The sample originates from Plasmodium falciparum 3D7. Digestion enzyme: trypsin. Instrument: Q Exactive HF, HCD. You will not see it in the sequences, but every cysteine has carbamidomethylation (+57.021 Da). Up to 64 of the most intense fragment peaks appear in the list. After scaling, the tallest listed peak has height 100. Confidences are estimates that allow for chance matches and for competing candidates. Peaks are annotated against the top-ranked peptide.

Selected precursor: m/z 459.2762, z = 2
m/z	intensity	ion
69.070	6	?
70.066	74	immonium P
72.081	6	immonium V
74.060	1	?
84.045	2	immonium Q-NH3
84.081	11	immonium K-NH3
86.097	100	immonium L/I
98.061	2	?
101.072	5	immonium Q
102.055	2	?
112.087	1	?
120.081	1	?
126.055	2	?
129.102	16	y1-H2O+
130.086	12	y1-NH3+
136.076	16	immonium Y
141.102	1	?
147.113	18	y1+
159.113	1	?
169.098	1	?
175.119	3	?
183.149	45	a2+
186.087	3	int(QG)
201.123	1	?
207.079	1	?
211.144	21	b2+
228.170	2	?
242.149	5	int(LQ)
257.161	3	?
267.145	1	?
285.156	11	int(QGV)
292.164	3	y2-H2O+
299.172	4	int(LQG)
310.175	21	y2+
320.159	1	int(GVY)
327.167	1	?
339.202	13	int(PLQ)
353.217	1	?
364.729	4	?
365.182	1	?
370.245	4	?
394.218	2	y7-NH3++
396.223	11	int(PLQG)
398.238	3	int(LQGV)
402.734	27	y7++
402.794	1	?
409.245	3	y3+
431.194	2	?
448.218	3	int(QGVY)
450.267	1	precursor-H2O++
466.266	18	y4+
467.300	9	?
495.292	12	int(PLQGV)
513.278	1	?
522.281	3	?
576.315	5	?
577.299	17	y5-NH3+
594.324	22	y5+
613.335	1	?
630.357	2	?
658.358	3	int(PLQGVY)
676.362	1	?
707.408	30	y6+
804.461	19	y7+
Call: IPLQGVYK - very high, 99%
Modified residues: none | Chemical formula: C44H72N10O11 | Bond coverage: 7 of 7 | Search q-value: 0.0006 | Source protein: Elongation factor 1-alpha (PF3D7_1357000, Q8I0P6) | Location: 234-241 | Organism: Plasmodium falciparum | Precursor neutral mass: 916.538 Da | Order taken from the database: none